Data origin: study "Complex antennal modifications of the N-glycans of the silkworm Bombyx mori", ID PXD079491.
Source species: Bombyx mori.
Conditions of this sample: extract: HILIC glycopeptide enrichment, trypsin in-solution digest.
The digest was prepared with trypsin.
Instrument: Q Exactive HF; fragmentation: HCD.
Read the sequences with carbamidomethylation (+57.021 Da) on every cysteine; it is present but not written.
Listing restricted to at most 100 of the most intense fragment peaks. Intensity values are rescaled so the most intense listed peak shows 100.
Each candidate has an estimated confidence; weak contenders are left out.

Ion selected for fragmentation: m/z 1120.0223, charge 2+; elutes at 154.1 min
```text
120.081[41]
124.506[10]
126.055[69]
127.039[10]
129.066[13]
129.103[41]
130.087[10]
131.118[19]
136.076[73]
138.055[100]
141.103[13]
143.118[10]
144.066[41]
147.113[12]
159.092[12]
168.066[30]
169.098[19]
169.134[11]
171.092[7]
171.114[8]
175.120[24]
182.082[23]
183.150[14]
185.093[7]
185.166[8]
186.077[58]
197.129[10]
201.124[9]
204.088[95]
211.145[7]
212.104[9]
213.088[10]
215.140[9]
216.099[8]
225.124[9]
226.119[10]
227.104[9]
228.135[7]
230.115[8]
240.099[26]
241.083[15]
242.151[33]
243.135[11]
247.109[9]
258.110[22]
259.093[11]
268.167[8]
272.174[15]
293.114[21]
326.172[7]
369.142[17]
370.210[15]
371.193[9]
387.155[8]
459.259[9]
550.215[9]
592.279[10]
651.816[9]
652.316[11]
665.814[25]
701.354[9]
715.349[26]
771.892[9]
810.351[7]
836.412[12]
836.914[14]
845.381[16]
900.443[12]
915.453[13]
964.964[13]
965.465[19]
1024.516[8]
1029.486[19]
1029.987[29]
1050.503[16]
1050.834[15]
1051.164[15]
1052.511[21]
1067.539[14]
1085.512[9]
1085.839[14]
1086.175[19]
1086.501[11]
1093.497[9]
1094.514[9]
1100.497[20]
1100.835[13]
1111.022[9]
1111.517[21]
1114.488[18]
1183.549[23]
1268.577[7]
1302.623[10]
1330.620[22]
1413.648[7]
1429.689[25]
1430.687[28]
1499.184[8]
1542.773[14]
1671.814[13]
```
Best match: LQQFFNHHMFVLEQEEY - 99%
Modifications: none | Chemical formula: C104H143N25O29S | Intensity explained: 37% | Bonds covered: 12 of 16 | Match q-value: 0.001 | Neutral mass: 2238.030 Da | Specificity: one end was not made by the enzyme | Order not shown by the fragments: L1-Q2, F4-H7
Annotation:
- immonium Y, 136.08
- immonium F, 120.08
- b2, 242.15
- b16 2+ isotope, 1029.99
- b11 isotope, 1430.69
- b11 2+, 715.35
- b10 2+, 665.81
- b11, 1429.69
- b9, 1183.55
- y1, 182.08
- b10, 1330.62
- precursor-NH3 2+, 1111.52
- b8, 1052.51
- y2-H2O, 293.11
- b15 2+ isotope, 965.47
- b16 2+, 1029.49
- internal-EQE-H2O, 369.14
- b3, 370.21
- b12, 1542.77
- b13 2+ isotope, 836.91
- b7, 915.45
- b13, 1671.81
- b15 2+, 964.96
- b13 2+, 836.41
- b14 2+, 900.44
- b9 2+, 592.28
- a10, 1302.62
- b2-NH3, 225.12
- y4-H2O, 550.22
- internal-LEQ, 371.19
- precursor-H2O 2+, 1111.02
- b12 2+, 771.89
- internal-EQE, 387.16
- a8, 1024.52
- y6, 810.35